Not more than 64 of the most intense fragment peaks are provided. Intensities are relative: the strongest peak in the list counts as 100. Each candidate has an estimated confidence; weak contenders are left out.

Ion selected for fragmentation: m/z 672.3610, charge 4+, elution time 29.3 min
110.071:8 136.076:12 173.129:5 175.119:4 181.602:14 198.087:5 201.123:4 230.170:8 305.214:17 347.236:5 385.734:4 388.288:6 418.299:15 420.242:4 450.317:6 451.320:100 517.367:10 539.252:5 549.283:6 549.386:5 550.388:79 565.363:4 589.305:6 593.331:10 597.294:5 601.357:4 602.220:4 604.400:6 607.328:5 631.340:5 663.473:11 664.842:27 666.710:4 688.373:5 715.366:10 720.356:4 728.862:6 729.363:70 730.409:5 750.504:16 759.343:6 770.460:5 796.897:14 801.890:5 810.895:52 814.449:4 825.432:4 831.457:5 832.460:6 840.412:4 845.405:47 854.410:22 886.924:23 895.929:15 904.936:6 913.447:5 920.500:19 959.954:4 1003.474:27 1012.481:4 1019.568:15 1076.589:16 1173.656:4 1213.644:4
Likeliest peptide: [TMTpro]-IVSSNDVGHDEYSTQSLVK[TMTpro] (confidence 0.99)
Chemical formula: C104[13C]14H190N26[15N]4O40 | Monoisotopic mass: 2685.4107 Da | Precursor mass error: +1.6 ppm | Explained intensity: 74% | Source protein: Spectrin beta chain, non-erythrocytic 1 (Sptbn1, Q62261) | Protein positions: 766-784 | Measured neutral mass: 2685.415 Da
Peak annotations:
110.071	imm. H
136.076	imm. Y
173.129	internal SL-CO
201.123	internal SL
305.214	whole tag
418.299	b1
451.320	y1
517.367	b2
550.388	y2
604.400	b3
607.328	b9²⁺
663.473	y3
664.842	b10²⁺
720.356	b11-H2O²⁺
729.363	b11²⁺
750.504	y4
801.890	b12-H2O²⁺
810.895	b12²⁺
825.432	y12-H2O²⁺
845.405	b13-H2O²⁺
854.410	b13²⁺
895.929	b14-H2O²⁺
904.936	b14²⁺
920.500	b6
959.954	b15-H2O²⁺
1003.474	b16-H2O²⁺
1012.481	b16²⁺
1019.568	b7
1076.589	b8
1213.644	b9

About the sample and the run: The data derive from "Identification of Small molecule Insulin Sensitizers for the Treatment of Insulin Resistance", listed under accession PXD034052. The biological material was derived from Mus musculus. Sample conditions: multiplex: pooled TMTpro-16plex channels of mixed experimental conditions. Digestion of the proteins employed trypsin. For these measurements the instrument was Orbitrap Eclipse and fragmentation was done by HCD.